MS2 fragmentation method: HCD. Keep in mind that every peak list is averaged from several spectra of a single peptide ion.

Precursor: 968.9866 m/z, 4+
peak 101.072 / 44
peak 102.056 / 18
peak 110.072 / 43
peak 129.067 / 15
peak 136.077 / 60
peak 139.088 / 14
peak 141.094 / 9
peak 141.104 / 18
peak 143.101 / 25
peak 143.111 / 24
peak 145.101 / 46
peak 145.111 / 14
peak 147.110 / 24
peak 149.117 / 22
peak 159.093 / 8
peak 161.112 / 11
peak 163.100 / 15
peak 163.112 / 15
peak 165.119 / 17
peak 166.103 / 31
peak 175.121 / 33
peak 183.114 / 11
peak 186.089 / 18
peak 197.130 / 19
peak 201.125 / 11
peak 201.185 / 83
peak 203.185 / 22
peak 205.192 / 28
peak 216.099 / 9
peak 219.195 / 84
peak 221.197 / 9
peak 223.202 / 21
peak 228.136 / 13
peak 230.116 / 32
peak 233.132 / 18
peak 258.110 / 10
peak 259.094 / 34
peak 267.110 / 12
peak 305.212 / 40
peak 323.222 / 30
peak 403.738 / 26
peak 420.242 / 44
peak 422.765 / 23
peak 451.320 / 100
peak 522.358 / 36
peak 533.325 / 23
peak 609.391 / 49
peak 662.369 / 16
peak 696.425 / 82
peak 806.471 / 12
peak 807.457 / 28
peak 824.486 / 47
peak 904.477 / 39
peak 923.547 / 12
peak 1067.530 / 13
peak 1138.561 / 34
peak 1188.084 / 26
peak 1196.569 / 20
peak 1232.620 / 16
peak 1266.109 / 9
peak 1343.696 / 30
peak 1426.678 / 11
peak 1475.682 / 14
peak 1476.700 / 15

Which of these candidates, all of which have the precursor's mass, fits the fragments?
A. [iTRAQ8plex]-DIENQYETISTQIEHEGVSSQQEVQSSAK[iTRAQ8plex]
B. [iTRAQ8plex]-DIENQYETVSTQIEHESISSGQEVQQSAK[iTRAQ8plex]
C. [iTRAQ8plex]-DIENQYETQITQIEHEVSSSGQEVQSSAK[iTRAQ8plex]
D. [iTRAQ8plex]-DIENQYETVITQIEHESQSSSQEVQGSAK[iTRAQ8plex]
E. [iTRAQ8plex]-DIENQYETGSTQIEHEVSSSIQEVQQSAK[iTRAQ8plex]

[iTRAQ8plex]-DIENQYETQITQIEHEVSSSGQEVQSSAK[iTRAQ8plex], choice C. Ion matches (b and y): 13 for A, 9 for B, 15 for C, 9 for D and 9 for E.

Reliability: firm
Annotation: 101.072 -> imm. Q, 102.056 -> imm. E, 110.072 -> imm. H, 136.077 -> imm. Y, 186.089 -> internal GQ, 216.099 -> internal QS, 228.136 -> internal VQ, 230.116 -> internal TQ, 258.110 -> internal QE, 267.110 -> internal EH, 305.212 -> intact tag, 403.738 -> y5-H2O++, 420.242 -> b1, 451.320 -> y1, 522.358 -> y2, 533.325 -> b2, 609.391 -> y3, 662.369 -> b3, 696.425 -> y4, 806.471 -> y5-H2O, 807.457 -> y5-NH3, 824.486 -> y5, 904.477 -> b5, 923.547 -> y6, 1067.530 -> b6, 1138.561 -> b16++, 1188.084 -> b17++, 1196.569 -> b7, 1266.109 -> b19-H2O++, 1475.682 -> b23++, 1476.700 -> y24-NH3++